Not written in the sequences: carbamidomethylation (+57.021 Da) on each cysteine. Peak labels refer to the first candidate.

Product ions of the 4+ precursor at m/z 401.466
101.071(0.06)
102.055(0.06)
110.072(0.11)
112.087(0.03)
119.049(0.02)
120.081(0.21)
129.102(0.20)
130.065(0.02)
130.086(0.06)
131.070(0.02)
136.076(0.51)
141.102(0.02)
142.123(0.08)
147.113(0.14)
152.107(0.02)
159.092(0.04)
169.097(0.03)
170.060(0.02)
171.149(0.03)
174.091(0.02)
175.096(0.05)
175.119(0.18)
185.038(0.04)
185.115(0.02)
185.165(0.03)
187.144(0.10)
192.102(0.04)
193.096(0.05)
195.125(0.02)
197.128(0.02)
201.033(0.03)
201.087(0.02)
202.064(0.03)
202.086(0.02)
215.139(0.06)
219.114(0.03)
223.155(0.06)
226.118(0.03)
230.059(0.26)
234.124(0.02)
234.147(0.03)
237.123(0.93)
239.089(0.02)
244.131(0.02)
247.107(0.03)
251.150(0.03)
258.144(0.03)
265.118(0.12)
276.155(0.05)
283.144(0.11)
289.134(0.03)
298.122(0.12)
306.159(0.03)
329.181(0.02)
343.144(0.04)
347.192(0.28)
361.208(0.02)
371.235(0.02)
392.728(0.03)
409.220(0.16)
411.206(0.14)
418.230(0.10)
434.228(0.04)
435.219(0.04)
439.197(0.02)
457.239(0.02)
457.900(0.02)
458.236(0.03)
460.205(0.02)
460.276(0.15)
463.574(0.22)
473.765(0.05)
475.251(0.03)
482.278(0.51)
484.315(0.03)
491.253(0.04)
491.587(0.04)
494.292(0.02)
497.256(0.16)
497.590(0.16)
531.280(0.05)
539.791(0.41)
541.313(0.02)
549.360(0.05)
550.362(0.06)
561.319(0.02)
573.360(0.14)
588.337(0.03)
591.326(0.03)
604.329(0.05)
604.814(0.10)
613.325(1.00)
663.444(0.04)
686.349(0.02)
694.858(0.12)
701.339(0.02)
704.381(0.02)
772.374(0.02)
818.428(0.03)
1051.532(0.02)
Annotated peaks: {"y1": 175.119, "y5++": 361.208, "y6++": 418.230, "y7++": 482.278, "y8++": 539.791, "y9++": 613.325, "y9+++": 409.220, "y10++": 694.858, "y10+++": 463.574, "y11+++": 497.256, "b2": 215.139, "y5-NH3": 704.381, "y6-NH3": 818.428, "y7-NH3++": 473.765, "y8-NH3++": 531.280, "y9-NH3++": 604.814, "y10-NH3++": 686.349, "b2-H2O": 197.128, "a2": 187.144, "TY-CO internal": 237.123, "DK internal": 244.131, "TY-H2O internal": 247.107, "TY internal": 265.118, "imm(R-NH3)": 112.087, "imm(F)": 120.081, "imm(Y)": 136.076, "y11+++ isotope": 497.590}
Candidate sequences: {"ITYFDKNYNLRR": "secure"}
PTMs: none
Theoretical neutral mass: 1601.8314 Da
Share of listed intensity explained: 59%
Cleavages seen: 8 of 11
Organism: Homo sapiens
Neutral mass: 1601.835 Da
Stretches of unproven order: Y8-R11

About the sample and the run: Sample from Homo sapiens. The sample: strain: HEK293T; medium: DMEM with 10% fetal calf serum and 2 mM glutamine; method: Q Exactive, HCD, label-free. Digestion protease: trypsin. MS2 fragmentation method: HCD.